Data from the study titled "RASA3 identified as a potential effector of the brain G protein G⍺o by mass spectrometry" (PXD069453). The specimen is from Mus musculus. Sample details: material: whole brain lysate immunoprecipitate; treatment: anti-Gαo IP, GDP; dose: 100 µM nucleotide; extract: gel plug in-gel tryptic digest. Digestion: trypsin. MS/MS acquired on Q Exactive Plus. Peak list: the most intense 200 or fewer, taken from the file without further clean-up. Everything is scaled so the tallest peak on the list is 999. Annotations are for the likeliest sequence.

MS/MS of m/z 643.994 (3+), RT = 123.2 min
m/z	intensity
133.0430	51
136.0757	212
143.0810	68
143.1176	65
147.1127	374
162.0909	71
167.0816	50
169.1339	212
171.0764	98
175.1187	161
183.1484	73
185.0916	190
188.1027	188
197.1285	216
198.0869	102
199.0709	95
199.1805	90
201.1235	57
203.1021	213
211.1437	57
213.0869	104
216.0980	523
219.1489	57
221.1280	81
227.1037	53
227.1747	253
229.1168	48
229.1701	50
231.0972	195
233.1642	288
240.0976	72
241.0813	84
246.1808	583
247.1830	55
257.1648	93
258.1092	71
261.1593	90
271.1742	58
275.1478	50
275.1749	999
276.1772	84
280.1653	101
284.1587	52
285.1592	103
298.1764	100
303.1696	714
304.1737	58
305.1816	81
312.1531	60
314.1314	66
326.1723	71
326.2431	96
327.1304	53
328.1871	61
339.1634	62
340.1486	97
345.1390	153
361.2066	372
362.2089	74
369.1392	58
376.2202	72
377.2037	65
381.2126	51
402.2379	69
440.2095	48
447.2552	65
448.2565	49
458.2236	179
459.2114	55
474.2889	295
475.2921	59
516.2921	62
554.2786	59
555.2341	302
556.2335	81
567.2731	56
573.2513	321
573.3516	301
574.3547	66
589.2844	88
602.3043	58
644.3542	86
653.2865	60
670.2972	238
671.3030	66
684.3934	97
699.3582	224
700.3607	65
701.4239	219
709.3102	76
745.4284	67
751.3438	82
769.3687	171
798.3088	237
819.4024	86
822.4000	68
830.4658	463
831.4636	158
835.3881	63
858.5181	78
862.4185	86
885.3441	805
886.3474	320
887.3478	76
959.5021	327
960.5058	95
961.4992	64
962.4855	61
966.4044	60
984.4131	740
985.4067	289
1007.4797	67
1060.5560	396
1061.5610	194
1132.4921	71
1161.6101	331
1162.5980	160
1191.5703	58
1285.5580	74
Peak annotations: 147.11 (y1) | 246.18 (y2) | 361.21 (y3) | 474.29 (y4) | 573.35 (y5) | 701.42 (y6) | 830.47 (y7) | 959.50 (y8) | 1060.56 (y9) | 1161.61 (y10) | 216.10 (b2) | 345.14 (b3) | 458.22 (b4) | 573.25 (b5) | 670.30 (b6) | 769.37 (b7) | 684.39 (y6-17) | 198.09 (b2-18) | 199.07 (b2-17) | 327.13 (b3-18) | 440.21 (b4-18) | 555.23 (b5-18) | 653.29 (b6-17) | 188.10 (a2) | 280.17 (int. PVT-18) | 298.18 (int. PVT) | 312.15 (int. DPV) | 326.17 (int. LDP) | 328.19 (int. VLD) | 247.18 (y2 13C) | 362.21 (y3 13C) | 475.29 (y4 13C) | 556.23 (b5-18 13C) | 574.35 (y5 13C) | 671.30 (b6 13C) | 831.46 (y7 13C) | 960.51 (y8 13C) | 1061.56 (y9 13C)
Proposed peptide: NTELDPVTTEEQVLDVK
Probability: 99%
Calculated mass: 1928.9579 Da | Source protein: Mitofusin-2 (Mfn2, Q80U63) | Protein positions: 63-79 | Organism: Mus musculus | Measured neutral mass: 1928.960 Da | Residues the ladder does not order: N1-T2